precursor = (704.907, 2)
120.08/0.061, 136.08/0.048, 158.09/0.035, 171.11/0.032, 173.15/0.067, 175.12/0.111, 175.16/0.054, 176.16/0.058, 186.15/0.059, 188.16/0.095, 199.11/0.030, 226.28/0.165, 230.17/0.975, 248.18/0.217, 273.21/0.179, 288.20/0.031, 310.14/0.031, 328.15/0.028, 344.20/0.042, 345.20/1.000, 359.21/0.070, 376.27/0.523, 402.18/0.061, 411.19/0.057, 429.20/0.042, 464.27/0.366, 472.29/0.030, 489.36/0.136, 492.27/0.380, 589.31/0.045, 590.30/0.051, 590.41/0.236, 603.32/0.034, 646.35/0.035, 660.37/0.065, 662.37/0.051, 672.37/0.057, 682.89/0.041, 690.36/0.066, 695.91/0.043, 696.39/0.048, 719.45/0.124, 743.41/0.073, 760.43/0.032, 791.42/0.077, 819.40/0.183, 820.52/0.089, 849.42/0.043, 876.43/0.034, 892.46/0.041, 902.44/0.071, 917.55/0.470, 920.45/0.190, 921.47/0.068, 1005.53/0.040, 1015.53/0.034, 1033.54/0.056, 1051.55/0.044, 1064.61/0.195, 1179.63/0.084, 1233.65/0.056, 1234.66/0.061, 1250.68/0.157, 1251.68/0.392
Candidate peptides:
- (tmt)-DFPTETIK(tmt) - 0.99
PTMs: a TMT 6/10/11-plex tag on the N-terminus and a TMT 6/10/11-plex tag on K8
Elemental formula: C59[13C]8H107N11[15N]2O19
Calculated mass: 1407.8015 Da
Share of listed intensity explained: 65%
Bond coverage: 7 of 7
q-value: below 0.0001
Protein match: Interferon-related developmental regulator 1 (IFRD1, O00458)
Species: Homo sapiens
What each peak is:
376.27	y1
489.36	y2
590.41	y3
719.45	y4
917.55	y6
1064.61	y7
345.20	b1
492.27	b2
589.31	b3
690.36	b4
819.40	b5
920.45	b6
1033.54	b7
902.44	b6-H2O
1015.53	b7-H2O
464.27	a2
662.37	a4
892.46	a6
695.91	precursor-H2O(2+)
696.39	precursor-NH3(2+)
171.11	int. PT-CO
199.11	int. PT
310.14	int. PTE-H2O
328.15	int. PTE
429.20	int. PTET
120.08	immonium F
230.17	intact tag

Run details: Derived from Homo sapiens. Sample details: strain: SaOS-2; material: osteosarcoma cells; tmt mix: MST4 overexpression and empty vector control, three replicates each. Enzymatic digestion was performed using trypsin. For these measurements the instrument was Orbitrap Fusion and fragmentation was done by HCD.